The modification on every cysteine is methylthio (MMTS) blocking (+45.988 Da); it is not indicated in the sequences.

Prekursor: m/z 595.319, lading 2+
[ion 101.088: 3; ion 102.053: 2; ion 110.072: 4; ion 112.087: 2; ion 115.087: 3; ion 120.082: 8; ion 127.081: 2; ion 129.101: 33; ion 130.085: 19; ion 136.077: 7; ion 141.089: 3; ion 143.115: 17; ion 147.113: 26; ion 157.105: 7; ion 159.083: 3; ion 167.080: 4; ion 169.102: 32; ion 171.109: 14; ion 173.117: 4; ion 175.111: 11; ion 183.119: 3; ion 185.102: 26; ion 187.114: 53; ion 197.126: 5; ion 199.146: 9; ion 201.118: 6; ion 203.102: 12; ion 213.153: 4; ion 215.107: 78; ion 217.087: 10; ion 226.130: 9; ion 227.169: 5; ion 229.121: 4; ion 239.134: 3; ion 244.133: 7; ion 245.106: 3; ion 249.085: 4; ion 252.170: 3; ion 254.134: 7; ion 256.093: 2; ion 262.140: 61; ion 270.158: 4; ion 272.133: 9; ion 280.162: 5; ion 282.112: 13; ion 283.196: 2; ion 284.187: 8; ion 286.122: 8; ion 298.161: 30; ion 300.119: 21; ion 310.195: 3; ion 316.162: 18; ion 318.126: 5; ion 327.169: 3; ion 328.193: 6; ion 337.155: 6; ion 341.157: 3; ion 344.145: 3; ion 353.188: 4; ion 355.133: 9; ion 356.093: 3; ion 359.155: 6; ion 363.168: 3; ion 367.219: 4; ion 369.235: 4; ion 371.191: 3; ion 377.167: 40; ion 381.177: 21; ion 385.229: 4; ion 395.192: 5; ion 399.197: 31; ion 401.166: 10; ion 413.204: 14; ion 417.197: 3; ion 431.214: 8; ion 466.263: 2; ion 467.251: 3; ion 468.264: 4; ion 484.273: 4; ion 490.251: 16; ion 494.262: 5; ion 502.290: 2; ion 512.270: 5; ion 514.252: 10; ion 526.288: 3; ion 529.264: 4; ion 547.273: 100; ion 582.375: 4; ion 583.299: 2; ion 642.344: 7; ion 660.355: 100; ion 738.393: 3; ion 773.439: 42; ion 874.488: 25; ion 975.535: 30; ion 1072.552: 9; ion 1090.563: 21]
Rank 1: VDTTILGLDDK
Probability: 99%
Modified residues: none | Explained intensity: 47% | Order taken from the database: none
Labelled peaks:
y1-H2O	129.101
y1-NH3	130.085
y1	147.113
internal TT	203.102
y2	262.140
internal LDD	344.145
y3-H2O	359.155
y3	377.167
internal GLDD	401.166
b4	417.197
internal DTTI	431.214
y4	490.251
b5-H2O	512.270
y5-H2O	529.264
y5	547.273
y6-H2O	642.344
y6	660.355
y7	773.439
y8	874.488
y9	975.535
y10-H2O	1072.552
y10	1090.563

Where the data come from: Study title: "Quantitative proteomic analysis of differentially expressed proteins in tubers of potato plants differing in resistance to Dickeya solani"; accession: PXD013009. Sampled organism(s): Solanum tuberosum. The study compares tuber proteomes of potato cultivars and diploid Solanum hybrid clones that are highly resistant or susceptible to the soft-rot bacterium Dickeya solani. Tubers were wounded and inoculated with bacteria, mock-inoculated with water, or left intact, and sampled 8 hours later for label-free proteomics. The sample: material: tuber tissue. enzyme=trypsin. Acquisition instrument: Q Exactive.